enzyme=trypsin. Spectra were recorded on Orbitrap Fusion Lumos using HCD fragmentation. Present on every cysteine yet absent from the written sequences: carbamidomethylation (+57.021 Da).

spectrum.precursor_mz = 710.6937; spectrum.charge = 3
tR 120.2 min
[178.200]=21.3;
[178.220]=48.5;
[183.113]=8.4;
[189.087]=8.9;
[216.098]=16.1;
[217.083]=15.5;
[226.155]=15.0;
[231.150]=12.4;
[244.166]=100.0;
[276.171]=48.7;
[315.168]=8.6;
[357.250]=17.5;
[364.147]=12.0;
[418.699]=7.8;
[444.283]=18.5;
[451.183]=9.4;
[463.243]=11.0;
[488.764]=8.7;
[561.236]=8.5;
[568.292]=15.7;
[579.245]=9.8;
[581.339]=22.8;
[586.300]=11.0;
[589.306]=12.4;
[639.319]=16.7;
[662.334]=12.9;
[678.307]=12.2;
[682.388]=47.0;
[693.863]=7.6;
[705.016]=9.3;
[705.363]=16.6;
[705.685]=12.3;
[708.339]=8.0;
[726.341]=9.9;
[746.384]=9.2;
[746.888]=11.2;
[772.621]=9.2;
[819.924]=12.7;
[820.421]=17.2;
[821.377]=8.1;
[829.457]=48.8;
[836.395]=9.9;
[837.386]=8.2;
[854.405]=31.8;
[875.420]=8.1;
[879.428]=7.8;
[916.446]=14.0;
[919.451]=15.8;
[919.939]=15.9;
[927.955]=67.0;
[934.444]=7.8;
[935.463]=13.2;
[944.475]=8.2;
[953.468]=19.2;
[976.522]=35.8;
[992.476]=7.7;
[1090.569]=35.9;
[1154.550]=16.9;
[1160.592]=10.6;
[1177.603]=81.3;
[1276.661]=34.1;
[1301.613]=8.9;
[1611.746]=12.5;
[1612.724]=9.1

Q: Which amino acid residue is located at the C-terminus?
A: Lysine, written K.

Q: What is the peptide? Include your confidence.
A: FKSEFSQVSNFFTHSLPK
P(correct): 99%

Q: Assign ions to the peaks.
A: 189.087 SE-CO internal, 216.098 SQ internal, 217.083 SE internal, 226.155 y2-H2O, 244.166 y2, 276.171 b2, 315.168 SQV internal, 357.250 y3, 418.699 b7-H2O 2+, 444.283 y4, 451.183 SEFS internal, 488.764 y8 2+, 581.339 y5, 589.306 y10 2+, 639.319 b5, 682.388 y6, 693.863 y12-H2O 2+, 705.016 precursor-NH3 3+, 708.339 b6-H2O, 726.341 b6, 746.384 y13 2+, 746.888 y13 2+ isotope, 819.924 y14 2+, 820.421 y14 2+ isotope, 829.457 y7, 836.395 b7-H2O, 837.386 b7-NH3, 854.405 b7, 875.420 y15-H2O 2+, 919.451 y16-NH3 2+, 927.955 y16 2+, 935.463 b8-H2O, 953.468 b8, 976.522 y8, 992.476 b17 2+, 1090.569 y9, 1154.550 b10, 1160.592 y10-NH3, 1177.603 y10, 1276.661 y11, 1301.613 b11

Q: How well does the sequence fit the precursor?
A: Calculation gives m/z 710.6933, hence an error of +0.5 ppm.

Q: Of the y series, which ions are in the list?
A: y2, y3, y4, y5, y6, y7, y8, y9, y10, y11, y13, y14 and y16.

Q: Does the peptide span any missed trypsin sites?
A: 1 in total, after K2.